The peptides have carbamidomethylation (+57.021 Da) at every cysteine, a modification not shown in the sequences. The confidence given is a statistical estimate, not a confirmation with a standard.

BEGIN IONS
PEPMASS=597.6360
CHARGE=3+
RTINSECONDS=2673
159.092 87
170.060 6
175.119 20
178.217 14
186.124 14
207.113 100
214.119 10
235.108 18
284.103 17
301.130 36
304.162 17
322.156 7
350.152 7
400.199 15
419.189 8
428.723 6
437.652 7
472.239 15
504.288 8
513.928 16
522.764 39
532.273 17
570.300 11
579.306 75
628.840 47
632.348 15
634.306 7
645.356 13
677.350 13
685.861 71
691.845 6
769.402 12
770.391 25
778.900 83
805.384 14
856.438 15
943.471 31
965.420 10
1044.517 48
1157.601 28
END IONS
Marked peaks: 175.12 (y1), 504.29 (y4), 632.35 (y5), 769.40 (y6), 856.44 (y7), 428.72 (y7(2+)), 943.47 (y8), 472.24 (y8(2+)), 1044.52 (y9), 522.76 (y9(2+)), 1157.60 (y10), 579.31 (y10(2+)), 628.84 (y11(2+)), 685.86 (y12(2+)), 778.90 (y13(2+)), 235.11 (b2), 570.30 (y10-H2O(2+)), 677.35 (y12-NH3(2+)), 770.39 (y13-NH3(2+)), 207.11 (a2), 186.12 (internal NV-CO), 214.12 (internal NV), 301.13 (internal WN), 322.16 (internal YW-CO), 350.15 (internal YW), 400.20 (internal WNV), 159.09 (imm(W))
Shortlist:
1. AYWNVLTSSHQNSKR	confident
Elemental formula: C78H119N25O24
Mass error: +0.1 ppm
Matched intensity: 85%
Cleavages seen: 11 of 14
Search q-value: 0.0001
Source protein: Serum amyloid A protein (SAA4, F6V9Q5)

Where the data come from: This sample is of Macaca mulatta origin. Digestion enzyme: trypsin. Instrument used: Orbitrap Fusion Lumos. Fragmentation used: HCD.